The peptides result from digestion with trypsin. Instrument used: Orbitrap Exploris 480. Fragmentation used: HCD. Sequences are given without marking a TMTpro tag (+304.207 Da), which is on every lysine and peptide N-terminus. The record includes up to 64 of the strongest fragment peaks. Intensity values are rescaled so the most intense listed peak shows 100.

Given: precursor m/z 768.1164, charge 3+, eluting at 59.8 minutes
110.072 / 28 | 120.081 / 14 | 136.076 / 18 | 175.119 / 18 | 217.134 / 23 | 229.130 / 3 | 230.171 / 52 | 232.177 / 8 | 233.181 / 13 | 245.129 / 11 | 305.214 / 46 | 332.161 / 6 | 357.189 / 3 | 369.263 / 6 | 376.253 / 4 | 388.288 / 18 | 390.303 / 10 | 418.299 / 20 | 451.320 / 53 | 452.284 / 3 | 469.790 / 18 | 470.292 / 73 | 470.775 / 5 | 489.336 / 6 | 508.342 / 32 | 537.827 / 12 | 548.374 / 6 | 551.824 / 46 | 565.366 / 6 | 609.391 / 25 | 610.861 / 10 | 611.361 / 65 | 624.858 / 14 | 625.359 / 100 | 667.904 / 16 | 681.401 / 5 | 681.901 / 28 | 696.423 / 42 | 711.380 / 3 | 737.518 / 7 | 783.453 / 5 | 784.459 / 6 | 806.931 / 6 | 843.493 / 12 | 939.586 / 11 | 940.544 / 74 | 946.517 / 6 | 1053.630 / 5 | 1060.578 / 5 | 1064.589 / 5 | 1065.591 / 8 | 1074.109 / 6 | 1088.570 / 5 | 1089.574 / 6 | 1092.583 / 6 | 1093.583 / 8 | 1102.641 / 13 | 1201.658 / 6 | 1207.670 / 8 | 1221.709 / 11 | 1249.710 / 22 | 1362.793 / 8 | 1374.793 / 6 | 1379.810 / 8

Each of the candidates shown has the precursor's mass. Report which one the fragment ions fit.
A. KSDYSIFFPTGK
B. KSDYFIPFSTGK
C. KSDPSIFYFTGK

B (KSDYFIPFSTGK). Match counts for b and y ions: 9 for A, 18 for B and 7 for C.

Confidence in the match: very strong, 99%
Explained peaks: [(120.081, "imm F"), (136.076, "imm Y"), (217.134, "internal PF-CO"), (245.129, "internal PF"), (305.214, "whole tag"), (332.161, "internal PFS"), (369.263, "b1 2+"), (451.320, "y1"), (470.292, "b3 2+"), (470.775, "y6 2+"), (508.342, "y2"), (551.824, "b4 2+"), (609.391, "y3"), (625.359, "b5 2+"), (681.901, "b6 2+"), (696.423, "y4"), (737.518, "b1"), (843.493, "y5"), (939.586, "b3"), (940.544, "y6"), (1053.630, "y7"), (1102.641, "b4"), (1221.709, "a5"), (1249.710, "b5"), (1362.793, "b6")]